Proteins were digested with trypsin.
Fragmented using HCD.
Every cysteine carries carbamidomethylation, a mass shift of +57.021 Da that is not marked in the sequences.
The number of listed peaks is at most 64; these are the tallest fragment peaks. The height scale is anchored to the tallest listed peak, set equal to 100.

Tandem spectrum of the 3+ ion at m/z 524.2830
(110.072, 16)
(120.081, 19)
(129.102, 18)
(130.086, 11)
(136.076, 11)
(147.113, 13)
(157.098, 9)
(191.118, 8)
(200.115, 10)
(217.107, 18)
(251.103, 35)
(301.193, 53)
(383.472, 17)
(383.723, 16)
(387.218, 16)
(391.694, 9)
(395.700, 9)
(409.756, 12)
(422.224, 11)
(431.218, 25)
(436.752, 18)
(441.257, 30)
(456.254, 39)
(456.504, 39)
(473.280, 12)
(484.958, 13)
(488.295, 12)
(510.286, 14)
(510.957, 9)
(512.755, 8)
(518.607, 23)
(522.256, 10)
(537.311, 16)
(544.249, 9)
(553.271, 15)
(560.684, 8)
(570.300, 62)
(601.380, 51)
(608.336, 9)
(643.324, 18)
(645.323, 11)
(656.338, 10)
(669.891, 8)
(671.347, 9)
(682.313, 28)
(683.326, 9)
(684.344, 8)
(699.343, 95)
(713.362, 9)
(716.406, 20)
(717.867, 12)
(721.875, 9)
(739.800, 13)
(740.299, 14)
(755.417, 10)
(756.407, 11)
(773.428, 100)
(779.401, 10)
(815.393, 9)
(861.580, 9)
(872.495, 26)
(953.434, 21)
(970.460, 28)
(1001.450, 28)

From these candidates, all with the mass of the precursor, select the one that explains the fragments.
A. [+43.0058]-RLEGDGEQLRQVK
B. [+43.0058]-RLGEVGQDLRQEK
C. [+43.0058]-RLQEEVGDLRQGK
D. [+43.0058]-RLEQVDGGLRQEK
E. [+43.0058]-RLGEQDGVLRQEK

It's C: [+43.0058]-RLQEEVGDLRQGK. How many b and y ions does each candidate match? 2 for A, 2 for B, 14 for C, 3 for D and 2 for E.

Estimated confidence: 0.99
Fragment ions: 129.102 y1-H2O; 130.086 y1-NH3; 147.113 y1; 157.098 VG internal; 200.115 b1; 301.193 y5^2+; 387.218 y7^2+; 436.752 y8^2+; 441.257 b3; 488.295 y4; 518.607 prec-NH3^3+; 553.271 b4-NH3; 570.300 b4; 601.380 y5; 671.347 a5; 682.313 b5-NH3; 699.343 b5; 716.406 y6; 755.417 y7-H2O; 756.407 y7-NH3; 773.428 y7; 872.495 y8; 953.434 b8-NH3; 970.460 b8